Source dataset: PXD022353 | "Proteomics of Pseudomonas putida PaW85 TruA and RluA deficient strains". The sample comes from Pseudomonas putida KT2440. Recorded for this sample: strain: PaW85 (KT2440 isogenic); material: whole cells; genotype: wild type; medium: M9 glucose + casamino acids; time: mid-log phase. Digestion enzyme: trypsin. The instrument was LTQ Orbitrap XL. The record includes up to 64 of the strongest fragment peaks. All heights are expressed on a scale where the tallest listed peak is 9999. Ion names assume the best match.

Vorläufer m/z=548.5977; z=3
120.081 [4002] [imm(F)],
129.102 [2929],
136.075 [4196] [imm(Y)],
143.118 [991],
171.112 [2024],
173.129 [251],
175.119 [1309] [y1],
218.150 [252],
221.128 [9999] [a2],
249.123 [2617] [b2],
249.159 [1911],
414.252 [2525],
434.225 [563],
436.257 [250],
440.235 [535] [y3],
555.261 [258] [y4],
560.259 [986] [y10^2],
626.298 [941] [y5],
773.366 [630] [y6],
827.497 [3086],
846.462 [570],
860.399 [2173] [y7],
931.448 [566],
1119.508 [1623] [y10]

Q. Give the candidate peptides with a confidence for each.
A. TFYLSTASFADQHR (prob. 99%)

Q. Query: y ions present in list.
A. y1, y3, y4, y5, y6, y7 and y10.

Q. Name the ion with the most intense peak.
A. The signal at m/z 221.128 is annotated a2: the first 2 residues (TF), charge 1+, minus CO.

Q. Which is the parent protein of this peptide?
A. Putative aliphatic sulfonates-binding protein (PP_3528, Q88H37), residues 224 to 237.

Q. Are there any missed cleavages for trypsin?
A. No.